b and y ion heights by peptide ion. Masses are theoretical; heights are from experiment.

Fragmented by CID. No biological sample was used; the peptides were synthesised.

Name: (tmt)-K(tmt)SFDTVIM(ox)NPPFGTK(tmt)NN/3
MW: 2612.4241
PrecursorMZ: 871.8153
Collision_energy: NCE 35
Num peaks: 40
411.2679 2 b_3²⁺
455.2532 2 y_6²⁺
468.7814 26 b_4²⁺
503.7796 4 y_7²⁺
519.3052 10 b_5²⁺
552.3060 50 y_8²⁺
568.8394 28 b_6²⁺
587.4281 8 b_1
604.3616 4 y_3
609.3275 4 y_9²⁺
625.3815 29 b_7²⁺
674.4601 6 b_2
682.8452 5 y_10²⁺
698.8992 42 b_8²⁺
705.4092 5 y_4
739.3871 7 y_11²⁺
755.9207 100 b_9²⁺
762.4307 13 y_5
788.9214 2 y_12²⁺
804.4470 21 b_10²⁺
821.5286 10 b_3
839.4452 41 y_13²⁺
852.9734 2 b_11²⁺
909.4991 3 y_6
926.5076 7 b_12²⁺
936.5555 5 b_4
955.0183 1 b_13²⁺
1005.5422 3 b_14²⁺
1006.5519 27 y_7
1037.6031 3 b_5
1103.6046 41 y_8
1136.6716 10 b_6
1184.1711 3 b_15²⁺
1217.6476 9 y_9
1249.7556 10 b_7
1364.6830 4 y_10
1396.7910 6 b_8
1477.7671 1 y_11
1510.8340 12 b_9
1677.8832 1 y_13

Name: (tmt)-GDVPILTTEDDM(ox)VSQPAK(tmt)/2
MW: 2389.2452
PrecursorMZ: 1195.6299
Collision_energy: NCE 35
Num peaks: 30
376.2757 27 y_1
402.2186 57 b_2
501.2870 53 b_3
544.3656 100 y_3
598.3398 13 b_4
618.3106 60 y_9²⁺
672.4242 13 y_4
682.8319 13 y_10²⁺
711.4238 37 b_5
759.4562 40 y_5
824.5079 40 b_6
858.5247 13 y_6
925.5556 10 b_7
995.0242 3 y_16²⁺
1005.5601 33 y_7
1026.6033 13 b_8
1120.5870 47 y_8
1155.6459 53 b_9
1235.6139 10 y_9
1270.6729 53 b_10
1364.6565 10 y_10
1385.6997 70 b_11
1465.7042 17 y_11
1566.7518 27 y_12
1631.8036 17 b_13
1679.8359 20 y_13
1718.8356 13 b_14
1846.8942 37 b_15
1889.9728 43 y_15
1989.0411 20 y_16

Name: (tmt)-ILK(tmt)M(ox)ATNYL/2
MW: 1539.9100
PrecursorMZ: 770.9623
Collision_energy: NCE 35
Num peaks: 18
295.1652 2 y_2
343.2543 20 b_1
456.3383 12 b_2
480.8195 6 b_4²⁺
510.2558 1 y_4
516.3380 13 b_5²⁺
543.2968 3 y_7²⁺
566.8619 18 b_6²⁺
623.8833 66 b_7²⁺
705.4150 100 b_8²⁺
728.3284 2 y_6
813.5963 13 b_3
960.6317 3 b_4
1031.6687 4 b_5
1085.5863 12 y_7
1132.7164 4 b_6
1198.6703 18 y_8
1246.7594 2 b_7

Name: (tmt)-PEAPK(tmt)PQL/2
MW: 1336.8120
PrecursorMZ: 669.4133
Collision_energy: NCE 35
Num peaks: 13
357.2133 10 y_3
357.7392 2 y_4²⁺
456.2656 98 b_2
491.3103 100 b_5²⁺
527.3027 59 b_3
539.8367 3 b_6²⁺
603.8660 54 b_7²⁺
624.3555 4 b_4
714.4711 8 y_4
811.5239 84 y_5
882.5610 64 y_6
981.6133 23 b_5
1011.6036 6 y_7

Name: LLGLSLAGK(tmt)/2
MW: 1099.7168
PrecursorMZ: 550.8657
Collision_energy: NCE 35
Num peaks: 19
227.1754 4 b_2
284.1969 5 b_3
309.2128 2 y_4²⁺
352.7289 5 y_5²⁺
376.2757 42 y_1
397.2809 8 b_4
409.2709 4 y_6²⁺
433.2972 100 y_2
437.7816 18 y_7²⁺
484.3130 17 b_5
494.3236 10 y_8²⁺
504.3343 74 y_3
597.3970 27 b_6
617.4184 16 y_4
668.4341 43 b_7
704.4504 40 y_5
725.4556 13 b_8
874.5559 12 y_7
987.6400 1 y_8

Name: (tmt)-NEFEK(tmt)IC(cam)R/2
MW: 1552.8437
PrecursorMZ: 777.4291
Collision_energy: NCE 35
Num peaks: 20
335.1496 10 y_2
344.2131 30 b_1
403.2494 12 y_4²⁺
448.2337 10 y_3
467.7707 1 y_5²⁺
473.2557 61 b_2
541.3049 28 y_6²⁺
553.8160 34 b_5²⁺
605.8262 9 y_7²⁺
610.3580 44 b_6²⁺
620.3242 24 b_3
690.3733 61 b_7²⁺
749.3668 100 b_4
805.4916 98 y_4
934.5342 21 y_5
1081.6025 67 y_6
1106.6246 22 b_5
1210.6451 23 y_7
1219.7087 16 b_6
1379.7394 38 b_7

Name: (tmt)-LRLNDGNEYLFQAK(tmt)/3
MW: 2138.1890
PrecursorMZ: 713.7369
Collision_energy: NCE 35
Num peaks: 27
361.7236 1 y_4²⁺
363.7448 3 b_4²⁺
376.2757 21 y_1
421.2583 37 b_5²⁺
447.3128 38 y_2
449.7690 1 b_6²⁺
506.7905 10 b_7²⁺
564.3185 1 y_7²⁺
571.3118 48 b_8²⁺
575.3714 31 y_3
612.4395 2 b_3
652.8434 100 b_9²⁺
722.4398 32 y_4
726.4824 2 b_4
782.9197 40 b_11²⁺
835.5239 15 y_5
841.5093 6 b_5
846.9490 44 b_12²⁺
882.4675 18 b_13²⁺
898.5308 1 b_6
998.5872 8 y_6
1012.5737 2 b_7
1141.6163 6 b_8
1298.6942 7 y_9
1304.6797 5 b_9
1417.7637 4 b_10
1564.8322 2 b_11